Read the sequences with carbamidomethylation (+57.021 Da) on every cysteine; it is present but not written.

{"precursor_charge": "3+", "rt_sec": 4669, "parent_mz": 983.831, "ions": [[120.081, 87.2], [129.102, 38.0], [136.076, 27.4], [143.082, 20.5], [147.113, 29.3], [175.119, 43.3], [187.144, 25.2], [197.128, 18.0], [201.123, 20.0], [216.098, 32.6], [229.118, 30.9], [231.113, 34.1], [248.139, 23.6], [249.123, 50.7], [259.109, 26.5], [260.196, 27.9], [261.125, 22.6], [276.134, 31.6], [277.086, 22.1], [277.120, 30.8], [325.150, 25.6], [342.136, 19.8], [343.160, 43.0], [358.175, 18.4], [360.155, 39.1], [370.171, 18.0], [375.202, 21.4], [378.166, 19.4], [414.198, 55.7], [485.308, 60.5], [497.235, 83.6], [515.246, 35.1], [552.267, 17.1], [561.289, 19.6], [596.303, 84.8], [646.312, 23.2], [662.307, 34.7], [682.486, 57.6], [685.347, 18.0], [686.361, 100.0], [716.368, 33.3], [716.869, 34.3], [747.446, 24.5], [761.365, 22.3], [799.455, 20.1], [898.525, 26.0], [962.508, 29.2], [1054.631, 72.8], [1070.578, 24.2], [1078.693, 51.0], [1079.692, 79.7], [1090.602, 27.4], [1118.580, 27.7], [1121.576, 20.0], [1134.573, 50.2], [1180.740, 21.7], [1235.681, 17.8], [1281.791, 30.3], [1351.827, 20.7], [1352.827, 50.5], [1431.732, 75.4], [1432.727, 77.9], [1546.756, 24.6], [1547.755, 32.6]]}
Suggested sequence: LQHGFPALGEALEAFSFPYLVPGWM[Oxidation]R (0.60)
Measured neutral mass: 2948.471 Da
Fragment ions:
| m/z | ion |
|---|---|
| 175.119 | y1 |
| 662.307 | y5 |
| 1134.573 | y9 |
| 1121.576 | b11 |
| 561.289 | b11^2 |
| 1070.578 | y9-64 |
| 120.081 | Imm-F |
| 136.076 | Imm-Y |

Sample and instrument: Digested with trypsin. Mass spectrometer Orbitrap Exploris 480, fragmentation HCD.